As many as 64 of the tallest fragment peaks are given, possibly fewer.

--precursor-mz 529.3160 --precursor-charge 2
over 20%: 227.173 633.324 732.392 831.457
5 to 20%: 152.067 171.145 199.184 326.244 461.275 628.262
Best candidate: LIVVGDSGLGK, 0.90
Modified residues: none
Molecular formula: C47H84N12O15
Theoretical neutral mass: 1056.6179 Da
Precursor mass error: -0.4 ppm
Backbone bonds with an ion: 4 of 10
Taxon: Chlamydomonas reinhardtii
Precursor neutral mass: 1056.617 Da
Order not shown by the fragments: G5-D6, S7-K11
Fragment matches: y5 = 461.275, y7 = 633.324, y8 = 732.392, y9 = 831.457, b2 = 227.173, b3 = 326.244, a2 = 199.184

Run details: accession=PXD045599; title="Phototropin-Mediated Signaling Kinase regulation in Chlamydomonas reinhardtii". The sample comes from Chlamydomonas reinhardtii. Protein cleavage by trypsin. Mass spectrometer used: TripleTOF 5600.